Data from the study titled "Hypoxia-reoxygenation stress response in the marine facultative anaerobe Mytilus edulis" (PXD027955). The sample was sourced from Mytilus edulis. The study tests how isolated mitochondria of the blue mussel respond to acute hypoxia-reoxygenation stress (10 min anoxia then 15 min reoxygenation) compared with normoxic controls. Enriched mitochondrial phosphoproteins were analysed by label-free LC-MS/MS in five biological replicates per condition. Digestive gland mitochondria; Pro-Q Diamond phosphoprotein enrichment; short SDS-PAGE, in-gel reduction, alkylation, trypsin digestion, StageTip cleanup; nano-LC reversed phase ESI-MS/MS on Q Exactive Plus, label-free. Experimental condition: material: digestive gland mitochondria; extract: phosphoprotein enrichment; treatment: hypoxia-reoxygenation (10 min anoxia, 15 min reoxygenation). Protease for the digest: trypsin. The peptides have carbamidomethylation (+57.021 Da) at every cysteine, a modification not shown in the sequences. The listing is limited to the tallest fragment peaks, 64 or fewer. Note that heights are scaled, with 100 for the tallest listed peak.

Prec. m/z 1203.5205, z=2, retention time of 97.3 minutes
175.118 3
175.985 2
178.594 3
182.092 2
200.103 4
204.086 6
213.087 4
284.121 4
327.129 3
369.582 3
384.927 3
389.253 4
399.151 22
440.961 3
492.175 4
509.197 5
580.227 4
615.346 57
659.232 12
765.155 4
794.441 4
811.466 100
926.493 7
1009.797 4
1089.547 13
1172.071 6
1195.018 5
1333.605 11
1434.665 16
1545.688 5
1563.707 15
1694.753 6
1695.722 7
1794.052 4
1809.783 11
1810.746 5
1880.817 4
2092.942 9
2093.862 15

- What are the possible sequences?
  QANPDADMETEDYDPVPEITR 99%

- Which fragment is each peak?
  y1	175.118
y3	389.253
y5	615.346
y7	811.466
y8	926.493
y9	1089.547
y12	1434.665
y13	1563.707
y14	1694.753
y15	1809.783
y16	1880.817
b2	200.103
y7-NH3	794.441
y13-H2O	1545.688
b2-H2O	182.092
b5-NH3	509.197
precursor-NH3 2+	1195.018
int PD	213.087
int PDA	284.121
int NPD	327.129
int PDAD	399.151
int PDADME	659.232

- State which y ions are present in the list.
  y1, y3, y5, y7, y8, y9, y12, y13, y14, y15 and y16.

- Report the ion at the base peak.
  m/z 811.466 is labelled y7, which refers to the last 7 residues (PVPEITR), charge 1+.